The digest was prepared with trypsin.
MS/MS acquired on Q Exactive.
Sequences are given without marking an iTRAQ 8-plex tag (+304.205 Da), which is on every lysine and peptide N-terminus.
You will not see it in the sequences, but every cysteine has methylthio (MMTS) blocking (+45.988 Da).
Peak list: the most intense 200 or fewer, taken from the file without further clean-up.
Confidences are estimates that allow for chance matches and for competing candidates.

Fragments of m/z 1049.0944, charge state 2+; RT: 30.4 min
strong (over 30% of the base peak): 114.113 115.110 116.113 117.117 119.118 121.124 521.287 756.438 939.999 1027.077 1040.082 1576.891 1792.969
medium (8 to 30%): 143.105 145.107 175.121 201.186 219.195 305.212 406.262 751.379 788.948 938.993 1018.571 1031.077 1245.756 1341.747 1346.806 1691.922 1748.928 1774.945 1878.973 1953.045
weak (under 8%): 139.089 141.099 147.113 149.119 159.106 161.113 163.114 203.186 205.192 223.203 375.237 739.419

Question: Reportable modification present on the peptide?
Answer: None.

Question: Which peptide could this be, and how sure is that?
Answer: TDTETGKPQGVTVR
Match probability: 99%
Other contenders: none close

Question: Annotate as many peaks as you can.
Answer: 1040.082 is parent-H2O++, 114.113 is reporter ion, 756.438 is y7, 116.113 is reporter ion, 521.287 is b2, 1576.891 is y12, 117.117 is reporter ion, 115.110 is reporter ion, 119.118 is reporter ion, 1691.922 is y13, 1341.747 is b7, 788.948 is y12++, 175.121 is y1, 1346.806 is y10, 751.379 is b4, 1245.756 is y9, 406.262 is b1, 305.212 is tag ion, 375.237 is y3, 739.419 is y7-NH3